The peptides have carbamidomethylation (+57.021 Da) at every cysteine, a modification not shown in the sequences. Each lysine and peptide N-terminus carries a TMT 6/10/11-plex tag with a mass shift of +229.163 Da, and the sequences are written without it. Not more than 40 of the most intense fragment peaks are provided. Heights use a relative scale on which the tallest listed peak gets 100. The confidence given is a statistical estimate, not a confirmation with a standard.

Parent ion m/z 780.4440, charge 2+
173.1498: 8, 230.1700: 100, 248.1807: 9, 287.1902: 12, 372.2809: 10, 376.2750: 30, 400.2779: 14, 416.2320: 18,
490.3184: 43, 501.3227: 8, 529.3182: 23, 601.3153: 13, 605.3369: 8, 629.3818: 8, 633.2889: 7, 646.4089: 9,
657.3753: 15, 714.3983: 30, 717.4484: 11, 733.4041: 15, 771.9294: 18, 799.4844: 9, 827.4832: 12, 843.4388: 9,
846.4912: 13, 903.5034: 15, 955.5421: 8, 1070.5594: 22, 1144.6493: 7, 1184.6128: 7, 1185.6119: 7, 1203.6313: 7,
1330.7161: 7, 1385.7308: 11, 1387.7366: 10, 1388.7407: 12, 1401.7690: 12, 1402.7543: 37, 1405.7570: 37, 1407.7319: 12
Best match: GLEQGIQDNK, confident
PTMs: only the fixed ones
Molecular formula: C61[13C]8H116N16[15N]2O22
Backbone bonds with an ion: 9 of 9
From protein: Alpha-mannosidase 2 (MAN2A1, Q16706)
Position in protein: 965-974
Species: Homo sapiens
Measured neutral mass: 1558.873 Da
Order taken from the database: none
Peak assignments:
cleaved tag: 230.1700
b1: 287.1902
a2: 372.2809
y1: 376.2750
b2: 400.2779
y2: 490.3184
a3: 501.3227
b3: 529.3182
a4: 629.3818
b4: 657.3753
b5: 714.3983
y4: 733.4041
p-NH3 2+: 771.9294
a6: 799.4844
b6: 827.4832
y5: 846.4912
y6: 903.5034
b7: 955.5421
b8: 1070.5594
b9: 1184.6128
b9 iso1: 1185.6119

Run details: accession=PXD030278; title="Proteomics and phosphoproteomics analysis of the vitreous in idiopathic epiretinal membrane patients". Taxon: Homo sapiens. Protein digestion was performed with trypsin. Run on Orbitrap Exploris 480, fragmented with HCD.